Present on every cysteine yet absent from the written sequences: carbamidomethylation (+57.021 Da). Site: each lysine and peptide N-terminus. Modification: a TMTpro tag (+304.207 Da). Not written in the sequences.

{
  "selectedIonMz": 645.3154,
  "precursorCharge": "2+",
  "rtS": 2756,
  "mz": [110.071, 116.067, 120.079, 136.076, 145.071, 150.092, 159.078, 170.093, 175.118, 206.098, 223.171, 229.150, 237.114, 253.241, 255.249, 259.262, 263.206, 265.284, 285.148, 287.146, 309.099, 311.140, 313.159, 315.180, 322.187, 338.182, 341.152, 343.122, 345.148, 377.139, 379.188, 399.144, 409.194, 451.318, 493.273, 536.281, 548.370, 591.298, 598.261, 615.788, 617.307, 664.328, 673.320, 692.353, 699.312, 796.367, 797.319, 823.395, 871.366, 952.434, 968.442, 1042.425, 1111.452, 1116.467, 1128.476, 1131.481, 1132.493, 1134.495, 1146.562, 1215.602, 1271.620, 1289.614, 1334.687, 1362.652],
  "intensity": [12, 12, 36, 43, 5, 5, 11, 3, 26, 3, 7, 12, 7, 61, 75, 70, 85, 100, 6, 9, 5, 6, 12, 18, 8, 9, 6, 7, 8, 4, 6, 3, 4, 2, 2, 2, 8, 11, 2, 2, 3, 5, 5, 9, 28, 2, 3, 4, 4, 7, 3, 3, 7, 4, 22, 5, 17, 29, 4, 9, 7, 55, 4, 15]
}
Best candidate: NGDTMEYR
Probability correct: 90%
Calculated monoisotopic mass: 1288.6042 Da
Bond coverage: 6 of 7
Source protein: Talin 1 (Tln1, A0A8C2QN44)
Position in protein: 75-82
Taxon: Cricetulus griseus
Neutral mass: 1288.616 Da
Order not shown by the fragments: G2-D3
Labelled peaks:
* 175.118 = y1
* 338.182 = y2
* 598.261 = y4
* 699.312 = y5
* 871.366 = y7
* 591.298 = b3
* 692.353 = b4
* 823.395 = b5
* 952.434 = b6
* 341.152 = y5-H2O++
* 797.319 = y6-NH3
* 1289.614 = precursor
* 136.076 = immonium Y

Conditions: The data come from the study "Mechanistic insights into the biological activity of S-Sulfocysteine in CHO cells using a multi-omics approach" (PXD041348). Species: Cricetulus griseus. Recorded for this sample: run type: fraction series; strain: CHO-K1 GS; material: cells; extract: tryptic peptides, high pH reversed-phase fraction; fraction: fraction 1. Proteins were subjected to digestion with trypsin. Acquired on timsTOF Pro.